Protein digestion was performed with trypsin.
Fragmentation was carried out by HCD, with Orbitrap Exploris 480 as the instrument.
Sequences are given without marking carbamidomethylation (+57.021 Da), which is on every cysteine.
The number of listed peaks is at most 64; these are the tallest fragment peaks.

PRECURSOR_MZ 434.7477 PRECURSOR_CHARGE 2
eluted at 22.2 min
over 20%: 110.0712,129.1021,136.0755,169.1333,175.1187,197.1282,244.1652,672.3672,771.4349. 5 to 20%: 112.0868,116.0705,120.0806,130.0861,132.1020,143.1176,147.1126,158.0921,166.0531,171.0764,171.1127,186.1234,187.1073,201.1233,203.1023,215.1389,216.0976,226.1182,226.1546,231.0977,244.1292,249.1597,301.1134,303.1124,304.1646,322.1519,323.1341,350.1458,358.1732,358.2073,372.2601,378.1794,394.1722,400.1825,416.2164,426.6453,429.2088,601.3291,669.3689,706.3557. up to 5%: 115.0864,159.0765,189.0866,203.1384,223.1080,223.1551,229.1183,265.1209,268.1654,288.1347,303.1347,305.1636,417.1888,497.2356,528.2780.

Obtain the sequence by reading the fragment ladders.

The precursor ion (m/z 434.7477, charge 2+) has a neutral mass of 867.481 Da.

y ladder, read from the C-terminal end, beginning with water plus a proton (19.018):
y1 147.1126: +128.0948 = K
y2 244.1652: +97.0526 = P
y3 372.2601: +128.0949 = K
y5 601.3291: +229.0690 = a gap that may be D + N (this step gives no order)
y6 672.3672: +71.0381 = A
y7 771.4349: +99.0677 = V
What remains between the final y ion and the whole peptide (MH+)? 97.05 = P

Beginning at a proton (1.007), read the b ions from the N-terminus:
b2 197.1282: +196.1209 = a gap that may be P + V (this step gives no order)
b3 268.1654: +71.0372 = A
b5 497.2356: +229.0702 = a gap that may be D + N (this step gives no order)
Mass difference, last b ion to MH+ minus H2O: 353.24 = an unassigned stretch

Putting the steps together: PVA{229.0702}KPK. This is not a full sequence.

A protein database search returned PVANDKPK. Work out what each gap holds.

The gap of 229.0702 is ND, calculated 229.070.
Calculated mass 867.481 Da; observed 867.481 Da.

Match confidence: 99%
Ions assigned: 129.1021 y1-H2O, 130.0861 y1-NH3, 147.1126 y1, 169.1333 a2, 197.1282 b2, 226.1546 y2-H2O, 244.1652 y2, 268.1654 b3, 301.1134 internal-AND, 304.1646 b6-H2O++, 358.1732 internal-NDK, 372.2601 y3, 400.1825 internal-VAND, 429.2088 internal-ANDK, 497.2356 b5, 601.3291 y5, 672.3672 y6, 771.4349 y7